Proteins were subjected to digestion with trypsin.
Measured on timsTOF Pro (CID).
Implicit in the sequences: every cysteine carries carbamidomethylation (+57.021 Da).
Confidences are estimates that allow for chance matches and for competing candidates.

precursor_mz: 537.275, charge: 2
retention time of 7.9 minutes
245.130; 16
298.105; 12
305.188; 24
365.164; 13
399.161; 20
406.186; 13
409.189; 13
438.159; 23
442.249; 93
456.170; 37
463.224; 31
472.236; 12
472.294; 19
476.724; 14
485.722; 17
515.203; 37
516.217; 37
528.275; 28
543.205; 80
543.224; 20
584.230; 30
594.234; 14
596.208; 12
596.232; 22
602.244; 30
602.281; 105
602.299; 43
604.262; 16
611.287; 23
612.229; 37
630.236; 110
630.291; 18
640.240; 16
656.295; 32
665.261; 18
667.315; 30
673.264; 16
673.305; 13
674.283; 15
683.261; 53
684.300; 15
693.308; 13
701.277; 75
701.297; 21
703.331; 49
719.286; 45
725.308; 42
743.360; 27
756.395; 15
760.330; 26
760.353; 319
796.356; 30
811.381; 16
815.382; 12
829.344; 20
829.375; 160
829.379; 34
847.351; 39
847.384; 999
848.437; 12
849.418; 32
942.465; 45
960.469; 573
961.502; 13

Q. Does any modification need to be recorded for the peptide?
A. Modifications to report: none.

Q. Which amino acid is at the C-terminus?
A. Lysine, i.e. K.

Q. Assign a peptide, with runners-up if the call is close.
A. ILSGTCHSAK, probability 99%

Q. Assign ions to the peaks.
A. 305.19 is y3+, 442.25 is y4+, 456.17 is int. GTCH, 528.28 is parent-H2O++, 602.28 is y5+, 703.33 is y6+, 760.35 is y7+, 829.38 is y8-H2O+, 847.38 is y8+, 942.47 is y9-H2O+, 960.47 is y9+